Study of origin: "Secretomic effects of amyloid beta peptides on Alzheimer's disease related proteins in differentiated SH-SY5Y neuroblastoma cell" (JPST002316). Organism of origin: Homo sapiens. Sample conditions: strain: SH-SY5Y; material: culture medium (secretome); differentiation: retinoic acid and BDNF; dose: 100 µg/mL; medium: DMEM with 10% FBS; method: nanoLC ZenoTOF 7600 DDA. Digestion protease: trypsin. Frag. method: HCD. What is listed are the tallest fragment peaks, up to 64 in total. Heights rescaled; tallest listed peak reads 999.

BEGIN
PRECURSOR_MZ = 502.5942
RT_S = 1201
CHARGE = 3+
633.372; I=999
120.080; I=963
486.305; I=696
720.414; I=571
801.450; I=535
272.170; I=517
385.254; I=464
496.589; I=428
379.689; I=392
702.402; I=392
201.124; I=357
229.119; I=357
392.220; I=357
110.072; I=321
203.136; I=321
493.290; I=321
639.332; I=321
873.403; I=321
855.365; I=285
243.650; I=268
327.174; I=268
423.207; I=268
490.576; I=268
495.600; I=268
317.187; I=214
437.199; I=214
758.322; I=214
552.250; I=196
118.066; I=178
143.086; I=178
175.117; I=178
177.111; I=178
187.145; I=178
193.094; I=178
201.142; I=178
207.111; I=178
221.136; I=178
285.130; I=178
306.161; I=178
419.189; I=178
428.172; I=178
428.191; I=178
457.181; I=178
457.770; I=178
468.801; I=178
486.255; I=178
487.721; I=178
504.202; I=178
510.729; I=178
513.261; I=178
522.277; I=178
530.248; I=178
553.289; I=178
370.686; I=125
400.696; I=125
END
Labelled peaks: 633.372 y5, 120.080 F immonium, 486.305 y4, 720.414 y6, 801.450 y7-H2O, 272.170 y2, 385.254 y3, 496.589 parent-H2O+++, 702.402 y6-H2O, 201.124 a2, 229.119 b2, 110.072 H immonium, 639.332 y10++, 873.403 b7, 855.365 b7-H2O, 317.187 y5++, 437.199 b7++, 552.250 b9-H2O++, 175.117 y1, 428.191 b7-H2O++, 510.729 b8++
Sequences that fit:
1. DLFHC[Propionamide]VSFTLPR	likely, 70%
Neutral mass: 1504.761 Da